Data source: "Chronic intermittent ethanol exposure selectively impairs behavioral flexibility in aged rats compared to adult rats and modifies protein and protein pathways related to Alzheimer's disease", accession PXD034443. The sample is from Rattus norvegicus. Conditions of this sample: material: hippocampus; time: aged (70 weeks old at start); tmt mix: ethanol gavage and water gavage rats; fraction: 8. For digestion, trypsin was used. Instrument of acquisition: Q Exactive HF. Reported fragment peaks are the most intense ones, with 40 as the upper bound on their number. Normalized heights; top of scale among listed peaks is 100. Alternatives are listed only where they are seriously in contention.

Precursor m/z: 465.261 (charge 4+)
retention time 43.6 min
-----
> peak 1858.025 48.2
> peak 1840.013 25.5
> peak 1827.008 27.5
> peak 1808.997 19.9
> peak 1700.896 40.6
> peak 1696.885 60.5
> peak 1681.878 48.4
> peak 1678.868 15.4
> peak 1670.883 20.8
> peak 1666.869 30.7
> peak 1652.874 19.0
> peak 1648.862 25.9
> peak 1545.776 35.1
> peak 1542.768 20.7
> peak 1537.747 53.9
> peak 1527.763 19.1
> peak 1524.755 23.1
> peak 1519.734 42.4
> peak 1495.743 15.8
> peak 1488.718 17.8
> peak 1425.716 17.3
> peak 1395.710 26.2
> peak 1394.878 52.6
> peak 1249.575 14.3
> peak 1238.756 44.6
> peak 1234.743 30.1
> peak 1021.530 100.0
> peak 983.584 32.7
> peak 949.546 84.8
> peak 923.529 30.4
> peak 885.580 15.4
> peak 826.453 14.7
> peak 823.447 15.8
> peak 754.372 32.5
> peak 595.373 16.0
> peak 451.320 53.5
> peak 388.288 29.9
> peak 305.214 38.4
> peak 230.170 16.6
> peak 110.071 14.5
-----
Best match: [+304.2071]-K[+304.2071]MDELGSK[+304.2071] and a calcium ion in place of two protons (+37.947 Da), position not fixed by the fragments
Estimated confidence: 35%
Also possible: none
Observed mass: 1857.015 Da
What each peak is:
451.320 → y1+
595.373 → y3+
983.584 → b3+
1858.025 → prec+
305.214 → cleaved tag